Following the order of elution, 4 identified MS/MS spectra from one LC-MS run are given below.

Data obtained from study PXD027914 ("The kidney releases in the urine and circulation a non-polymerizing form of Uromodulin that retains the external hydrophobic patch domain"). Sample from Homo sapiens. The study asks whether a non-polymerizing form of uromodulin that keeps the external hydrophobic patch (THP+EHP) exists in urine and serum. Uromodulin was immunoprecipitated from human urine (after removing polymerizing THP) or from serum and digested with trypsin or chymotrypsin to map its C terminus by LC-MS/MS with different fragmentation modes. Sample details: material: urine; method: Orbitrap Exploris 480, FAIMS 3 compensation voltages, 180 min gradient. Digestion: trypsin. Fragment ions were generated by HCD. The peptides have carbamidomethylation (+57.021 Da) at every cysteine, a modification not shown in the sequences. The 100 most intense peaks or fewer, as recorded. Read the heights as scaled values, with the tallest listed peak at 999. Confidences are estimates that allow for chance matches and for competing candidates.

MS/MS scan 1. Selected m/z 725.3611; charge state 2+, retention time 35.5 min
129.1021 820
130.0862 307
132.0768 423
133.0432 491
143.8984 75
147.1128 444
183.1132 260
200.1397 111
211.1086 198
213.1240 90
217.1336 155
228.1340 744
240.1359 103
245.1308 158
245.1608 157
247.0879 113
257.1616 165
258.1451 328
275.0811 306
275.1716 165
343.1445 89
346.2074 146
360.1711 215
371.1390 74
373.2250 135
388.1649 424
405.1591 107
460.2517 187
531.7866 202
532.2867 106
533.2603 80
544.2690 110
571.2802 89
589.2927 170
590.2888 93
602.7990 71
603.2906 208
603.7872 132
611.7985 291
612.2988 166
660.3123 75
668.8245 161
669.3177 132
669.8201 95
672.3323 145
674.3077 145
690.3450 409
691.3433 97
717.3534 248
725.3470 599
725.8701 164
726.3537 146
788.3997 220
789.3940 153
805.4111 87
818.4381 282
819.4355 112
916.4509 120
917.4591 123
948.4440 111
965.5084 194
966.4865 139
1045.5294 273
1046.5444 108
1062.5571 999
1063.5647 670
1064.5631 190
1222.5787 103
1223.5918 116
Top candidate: INCPFKTENAQK
Est. probability: 99%
Matched peaks: y1 at 147.1128, y2 at 275.1716, y3 at 346.2074, y4 at 460.2517, y5 at 589.2927, y6 at 690.3450, y7 at 818.4381, y8 at 965.5084, y9 at 1062.5571, y9(2+) at 531.7866, y10 at 1222.5787, y10(2+) at 611.7985, y11(2+) at 668.8245, b2 at 228.1340, b3 at 388.1649, y1-H2O at 129.1021, y1-NH3 at 130.0862, y2-H2O at 257.1616, y2-NH3 at 258.1451, y5-H2O at 571.2802, y6-H2O at 672.3323, y9-NH3 at 1045.5294, y10-H2O(2+) at 602.7990, y10-NH3(2+) at 603.2906, y11-NH3(2+) at 660.3123, b2-NH3 at 211.1086, b3-NH3 at 371.1390, a2 at 200.1397, a3 at 360.1711, internal-PF-CO at 217.1336, internal-PF at 245.1308, internal-NC-CO at 247.0879, internal-NC at 275.0811, internal-PFK at 373.2250, internal-CPF at 405.1591, internal-PFKTEN at 717.3534, Imm-C(cam) at 133.0432, y9(2+) iso1 at 532.2867, y10-NH3(2+) iso1 at 603.7872, y10(2+) iso1 at 612.2988, y6 iso1 at 691.3433, y7 iso1 at 819.4355, y9 iso1 at 1063.5647, y9 iso2 at 1064.5631, y10 iso1 at 1223.5918

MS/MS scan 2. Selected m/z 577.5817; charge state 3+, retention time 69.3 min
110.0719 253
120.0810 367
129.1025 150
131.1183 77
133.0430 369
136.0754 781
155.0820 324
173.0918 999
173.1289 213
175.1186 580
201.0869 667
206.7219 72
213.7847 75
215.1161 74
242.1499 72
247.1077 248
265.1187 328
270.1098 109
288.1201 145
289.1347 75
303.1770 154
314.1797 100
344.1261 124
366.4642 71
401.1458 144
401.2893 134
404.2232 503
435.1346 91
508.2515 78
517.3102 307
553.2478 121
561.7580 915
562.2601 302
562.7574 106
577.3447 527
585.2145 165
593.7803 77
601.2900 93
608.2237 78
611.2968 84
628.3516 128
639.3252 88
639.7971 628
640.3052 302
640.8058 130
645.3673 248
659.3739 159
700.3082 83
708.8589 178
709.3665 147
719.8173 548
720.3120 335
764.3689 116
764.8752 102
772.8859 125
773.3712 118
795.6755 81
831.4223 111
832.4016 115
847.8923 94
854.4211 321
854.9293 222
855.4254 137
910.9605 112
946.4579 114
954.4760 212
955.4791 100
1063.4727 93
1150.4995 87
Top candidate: EYCGVPGDGDEELLR, carrying a sodium ion in place of a proton (+21.982 Da) at an undetermined site
Est. probability: 90%
Matched peaks: y1 at 175.1186, y3 at 401.2893, y5 at 659.3739, y7 at 831.4223, y10(2+) at 561.7580, y11(2+) at 611.2968, y12(2+) at 639.7971, y13(2+) at 719.8173, y10-NH3(2+) at 553.2478, b3-H2O at 435.1346, a2 at 265.1187, Imm-C(cam) at 133.0430, Imm-Y at 136.0754, y10(2+) iso1 at 562.2601, y10(2+) iso2 at 562.7574

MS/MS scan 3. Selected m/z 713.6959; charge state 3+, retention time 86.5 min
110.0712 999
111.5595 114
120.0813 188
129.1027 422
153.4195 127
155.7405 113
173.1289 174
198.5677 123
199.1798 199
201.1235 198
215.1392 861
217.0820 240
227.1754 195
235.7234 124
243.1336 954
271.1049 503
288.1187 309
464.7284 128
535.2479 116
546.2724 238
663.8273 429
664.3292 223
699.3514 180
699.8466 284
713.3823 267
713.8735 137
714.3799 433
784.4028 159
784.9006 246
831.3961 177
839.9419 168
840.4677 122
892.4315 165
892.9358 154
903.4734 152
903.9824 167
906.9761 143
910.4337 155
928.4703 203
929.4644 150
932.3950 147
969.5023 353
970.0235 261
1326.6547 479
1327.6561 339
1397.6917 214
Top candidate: LEISEAVAPGTRFPLESAHD
Est. probability: 90%
Matched peaks: y2 at 271.1049, y12 at 1326.6547, y12(2+) at 663.8273, y13 at 1397.6917, y13(2+) at 699.3514, y15(2+) at 784.4028, y17(2+) at 892.4315, b2 at 243.1336, a2 at 215.1392, internal-IS-CO at 173.1289, internal-IS at 201.1235, internal-SE at 217.0820, internal-SEA at 288.1187, Imm-H at 110.0712, Imm-F at 120.0813, y12(2+) iso1 at 664.3292, y13(2+) iso1 at 699.8466, y15(2+) iso1 at 784.9006, y17(2+) iso1 at 892.9358, y12 iso1 at 1327.6561

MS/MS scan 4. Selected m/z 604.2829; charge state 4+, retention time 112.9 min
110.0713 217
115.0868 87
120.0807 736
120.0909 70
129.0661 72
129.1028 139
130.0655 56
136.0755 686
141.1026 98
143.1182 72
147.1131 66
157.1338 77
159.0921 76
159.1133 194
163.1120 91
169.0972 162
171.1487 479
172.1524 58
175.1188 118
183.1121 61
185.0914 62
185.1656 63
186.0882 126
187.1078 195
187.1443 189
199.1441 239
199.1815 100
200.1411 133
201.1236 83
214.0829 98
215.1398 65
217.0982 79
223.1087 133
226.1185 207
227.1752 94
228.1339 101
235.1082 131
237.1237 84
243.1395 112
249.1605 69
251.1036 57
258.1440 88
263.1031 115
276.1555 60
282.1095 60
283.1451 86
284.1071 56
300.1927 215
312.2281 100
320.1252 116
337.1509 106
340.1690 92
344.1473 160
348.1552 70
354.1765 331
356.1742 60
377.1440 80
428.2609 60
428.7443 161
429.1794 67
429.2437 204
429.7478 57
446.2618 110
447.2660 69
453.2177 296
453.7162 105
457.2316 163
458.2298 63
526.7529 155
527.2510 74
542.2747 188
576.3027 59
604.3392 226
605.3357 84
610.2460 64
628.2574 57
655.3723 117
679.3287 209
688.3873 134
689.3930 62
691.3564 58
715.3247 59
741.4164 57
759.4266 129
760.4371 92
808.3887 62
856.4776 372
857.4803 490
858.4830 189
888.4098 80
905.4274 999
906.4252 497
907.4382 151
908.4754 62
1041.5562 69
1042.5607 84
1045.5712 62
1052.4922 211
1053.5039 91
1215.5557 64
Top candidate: FN[+0.9840]TTYINIGSSYFPEHGYFR
Est. probability: 85%
Matched peaks: y1 at 175.1188, y4 at 542.2747, y5 at 679.3287, y5(2+) at 340.1690, y7 at 905.4274, y7(2+) at 453.2177, y8 at 1052.4922, y8(2+) at 526.7529, y9 at 1215.5557, b2 at 263.1031, b5 at 628.2574, y7-NH3 at 888.4098, y12-NH3(2+) at 715.3247, b5-H2O at 610.2460, a2 at 235.1082, internal-IGS at 258.1440, Imm-H at 110.0713, Imm-F at 120.0807, Imm-Y at 136.0755, y7(2+) iso1 at 453.7162, y8(2+) iso1 at 527.2510, y7 iso1 at 906.4252, y8 iso1 at 1053.5039